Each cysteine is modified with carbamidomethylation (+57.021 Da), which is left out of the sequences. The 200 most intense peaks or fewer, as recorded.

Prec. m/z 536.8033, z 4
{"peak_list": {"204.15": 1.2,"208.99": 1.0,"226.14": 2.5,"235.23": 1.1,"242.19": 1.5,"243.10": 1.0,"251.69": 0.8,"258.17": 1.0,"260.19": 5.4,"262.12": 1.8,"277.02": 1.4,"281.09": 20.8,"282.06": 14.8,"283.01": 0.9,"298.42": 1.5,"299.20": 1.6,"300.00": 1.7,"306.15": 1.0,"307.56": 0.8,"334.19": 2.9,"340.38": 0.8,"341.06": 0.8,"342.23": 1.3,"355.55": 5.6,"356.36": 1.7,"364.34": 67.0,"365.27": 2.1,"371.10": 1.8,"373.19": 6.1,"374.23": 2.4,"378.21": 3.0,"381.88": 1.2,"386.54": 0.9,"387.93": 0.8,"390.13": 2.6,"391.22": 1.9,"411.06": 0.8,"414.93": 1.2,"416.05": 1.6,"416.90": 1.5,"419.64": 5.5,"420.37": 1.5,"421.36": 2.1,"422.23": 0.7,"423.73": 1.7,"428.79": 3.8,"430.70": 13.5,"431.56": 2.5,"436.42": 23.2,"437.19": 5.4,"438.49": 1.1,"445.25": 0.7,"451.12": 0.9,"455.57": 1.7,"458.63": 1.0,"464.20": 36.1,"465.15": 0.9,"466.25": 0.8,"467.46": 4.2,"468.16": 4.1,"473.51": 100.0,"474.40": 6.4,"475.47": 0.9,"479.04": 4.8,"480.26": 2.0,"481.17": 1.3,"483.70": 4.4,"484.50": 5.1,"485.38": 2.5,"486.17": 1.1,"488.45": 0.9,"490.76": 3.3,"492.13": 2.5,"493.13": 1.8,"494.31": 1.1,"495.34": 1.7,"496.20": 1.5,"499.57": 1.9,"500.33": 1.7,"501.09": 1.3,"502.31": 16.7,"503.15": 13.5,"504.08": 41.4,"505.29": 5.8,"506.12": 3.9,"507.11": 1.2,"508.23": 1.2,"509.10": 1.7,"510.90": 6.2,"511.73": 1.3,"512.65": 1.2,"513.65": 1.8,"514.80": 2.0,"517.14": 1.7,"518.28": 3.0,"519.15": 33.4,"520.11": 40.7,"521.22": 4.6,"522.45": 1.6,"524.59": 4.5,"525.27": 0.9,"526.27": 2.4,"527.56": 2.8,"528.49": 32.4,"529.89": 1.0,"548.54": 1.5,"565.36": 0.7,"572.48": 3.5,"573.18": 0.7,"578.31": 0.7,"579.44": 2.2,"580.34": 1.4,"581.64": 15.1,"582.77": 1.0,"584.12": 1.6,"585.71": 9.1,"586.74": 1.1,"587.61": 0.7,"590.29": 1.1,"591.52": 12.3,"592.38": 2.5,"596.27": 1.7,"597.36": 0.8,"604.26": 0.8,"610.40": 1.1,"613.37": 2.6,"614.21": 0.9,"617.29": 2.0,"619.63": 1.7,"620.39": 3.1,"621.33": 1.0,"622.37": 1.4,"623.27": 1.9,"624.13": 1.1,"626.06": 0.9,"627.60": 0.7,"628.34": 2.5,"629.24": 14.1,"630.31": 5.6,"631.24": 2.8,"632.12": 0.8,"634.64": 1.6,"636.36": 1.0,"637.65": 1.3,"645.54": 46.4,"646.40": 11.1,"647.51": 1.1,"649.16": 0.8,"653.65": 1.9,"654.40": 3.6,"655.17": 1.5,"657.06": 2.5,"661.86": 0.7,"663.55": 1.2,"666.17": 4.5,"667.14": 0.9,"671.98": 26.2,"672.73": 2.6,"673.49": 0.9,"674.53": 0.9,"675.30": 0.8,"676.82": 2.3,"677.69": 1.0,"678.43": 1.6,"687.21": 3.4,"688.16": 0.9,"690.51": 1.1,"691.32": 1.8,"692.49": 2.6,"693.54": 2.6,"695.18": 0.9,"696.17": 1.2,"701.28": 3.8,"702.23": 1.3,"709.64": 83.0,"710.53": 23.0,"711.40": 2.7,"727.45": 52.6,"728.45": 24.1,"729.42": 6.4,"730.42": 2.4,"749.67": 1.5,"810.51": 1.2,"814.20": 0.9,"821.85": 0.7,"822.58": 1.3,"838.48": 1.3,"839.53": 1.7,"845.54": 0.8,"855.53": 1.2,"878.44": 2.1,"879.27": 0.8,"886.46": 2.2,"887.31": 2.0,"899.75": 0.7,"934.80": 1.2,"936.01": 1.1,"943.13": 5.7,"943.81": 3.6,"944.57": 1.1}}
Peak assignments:
502.31 → y4
727.45 → y6 +PQ
464.20 → y12^3+
519.15 → b5
581.64 → b11^2+
645.54 → b12^2+ +Q
430.70 → b12^3+
709.64 → b13^2+ +Q
473.51 → b13^3+
591.52 → b16^3+ +PQE
629.24 → b17^3+ +L
671.98 → b18^3+ +K
364.34 → b10^3+ or y6^2+
728.45 → y6 isotope
Ranked matches:
#1 VYKGAVHPHTAQQPQELKI (0.99)
Formula: C97H154N28O27; Explained intensity: 48%; Backbone bonds with an ion: 9 of 18; Stretches of unproven order: V1-A5, V6-H7, P8-A11, P14-Q15

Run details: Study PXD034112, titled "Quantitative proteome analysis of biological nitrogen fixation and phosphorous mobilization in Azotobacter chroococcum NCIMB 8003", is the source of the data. Experimental condition: organism: Azotobacter chroococcum; strain: NCIMB 8003; material: cells. The digesting enzyme was trypsin. These are CID spectra acquired on Orbitrap Fusion. Low-resolution MS/MS; allow 0.5 m/z on fragment masses.